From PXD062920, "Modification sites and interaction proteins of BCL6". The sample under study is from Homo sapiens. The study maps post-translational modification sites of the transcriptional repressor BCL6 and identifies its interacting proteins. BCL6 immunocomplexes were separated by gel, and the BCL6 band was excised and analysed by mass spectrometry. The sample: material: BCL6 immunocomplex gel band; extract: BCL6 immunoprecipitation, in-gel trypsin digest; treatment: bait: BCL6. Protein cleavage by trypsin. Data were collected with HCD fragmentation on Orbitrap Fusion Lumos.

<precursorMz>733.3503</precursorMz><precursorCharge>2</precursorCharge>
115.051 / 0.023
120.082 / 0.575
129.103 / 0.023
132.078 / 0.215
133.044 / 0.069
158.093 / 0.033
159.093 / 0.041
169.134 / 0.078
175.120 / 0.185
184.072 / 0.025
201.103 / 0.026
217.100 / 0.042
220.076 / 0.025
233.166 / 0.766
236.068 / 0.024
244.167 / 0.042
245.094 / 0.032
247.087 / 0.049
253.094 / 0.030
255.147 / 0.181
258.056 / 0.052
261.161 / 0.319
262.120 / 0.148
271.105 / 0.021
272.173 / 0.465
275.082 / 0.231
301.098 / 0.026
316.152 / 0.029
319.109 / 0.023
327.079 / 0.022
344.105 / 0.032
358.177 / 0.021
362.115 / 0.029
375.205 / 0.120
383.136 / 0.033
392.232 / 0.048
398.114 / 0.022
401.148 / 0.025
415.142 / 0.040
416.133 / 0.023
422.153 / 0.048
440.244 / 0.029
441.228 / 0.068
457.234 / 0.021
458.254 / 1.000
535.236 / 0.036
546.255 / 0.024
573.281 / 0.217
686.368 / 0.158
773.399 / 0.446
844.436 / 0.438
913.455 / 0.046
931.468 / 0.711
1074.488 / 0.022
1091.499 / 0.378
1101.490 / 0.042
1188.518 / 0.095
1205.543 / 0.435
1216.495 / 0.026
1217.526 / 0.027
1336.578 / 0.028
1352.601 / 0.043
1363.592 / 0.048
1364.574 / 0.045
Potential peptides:
* LFNC(+57.02)SASLDWPR (0.99)
Mods: carbamidomethylation on C4 | Precursor mass error: +2.8 ppm | Protein's organism: Homo sapiens | Neutral mass: 1464.686 Da
Interpreted peaks: 458.254: y(3), 233.166: a(2), 931.468: y(8), 120.082: F immonium, 272.173: y(2), 773.399: y(6), 844.436: y(7), 1205.543: y(10), 1091.499: y(9), 261.161: b(2), 275.082: internal NC(+57.02), 573.281: y(4), 175.120: y(1), 255.147: y(2)-NH3, 686.368: y(5), 262.120: internal FN, 375.205: b(3), 1188.518: y(10)-NH3, 133.044: C(cam) immonium, 441.228: y(3)-NH3, 247.087: internal NC(+57.02)-CO, 422.153: internal FNC(+57.02), 913.455: y(8)-H2O, 1352.601: y(11), 159.093: W immonium, 535.236: b(4), 158.093: y(1)-NH3, 344.105: internal NC(+57.02)S-H2O, 316.152: internal SLD, 440.244: y(3)-H2O, 362.115: internal NC(+57.02)S, 301.098: internal C(+57.02)SA-H2O, 546.255: y(9)++, 319.109: internal C(+57.02)SA, 457.234: y(8)-H2O++, 358.177: b(3)-NH3